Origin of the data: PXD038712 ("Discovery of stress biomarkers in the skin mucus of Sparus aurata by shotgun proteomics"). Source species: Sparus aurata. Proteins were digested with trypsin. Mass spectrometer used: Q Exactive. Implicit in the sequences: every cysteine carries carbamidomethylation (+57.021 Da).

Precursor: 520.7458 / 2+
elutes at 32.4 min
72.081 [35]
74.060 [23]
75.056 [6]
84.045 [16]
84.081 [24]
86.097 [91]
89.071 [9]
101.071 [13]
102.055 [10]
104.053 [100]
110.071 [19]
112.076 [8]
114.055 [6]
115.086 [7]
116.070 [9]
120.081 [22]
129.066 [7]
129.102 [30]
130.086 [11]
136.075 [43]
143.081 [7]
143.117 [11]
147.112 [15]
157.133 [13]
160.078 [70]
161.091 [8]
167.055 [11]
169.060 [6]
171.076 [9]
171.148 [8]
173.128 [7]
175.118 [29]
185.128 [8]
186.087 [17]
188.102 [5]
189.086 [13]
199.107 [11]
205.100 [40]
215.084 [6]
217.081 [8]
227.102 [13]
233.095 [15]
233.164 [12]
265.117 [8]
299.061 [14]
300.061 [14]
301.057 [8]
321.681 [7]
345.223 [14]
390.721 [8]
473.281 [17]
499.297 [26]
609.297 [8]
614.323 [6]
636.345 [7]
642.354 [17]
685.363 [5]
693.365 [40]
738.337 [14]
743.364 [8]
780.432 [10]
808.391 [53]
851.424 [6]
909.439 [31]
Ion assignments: imm. T (74.060), imm. Q-17 (84.045), imm. L/I (86.097), imm. Q (101.071), imm. M (104.053), imm. Y (136.075), y1 (175.118), internal QG (186.087), internal TD-28 (189.086), a2 (205.100), b2-18 (215.084), internal TD (217.081), b2 (233.095), y3 (345.223), y4 (473.281), y5 (636.345), y6 (693.365), y7 (808.391), y8 (909.439)
Rank 1: MTDGYQGIR [0.99]
Elemental formula: C43H69N13O15S; Monoisotopic mass: 1039.4757 Da; Mass error: +1.3 ppm; Explained intensity: 50%; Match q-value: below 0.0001; Species: Sparus aurata; Precursor neutral mass: 1039.477 Da; Residues whose order the peaks leave open: G7-I8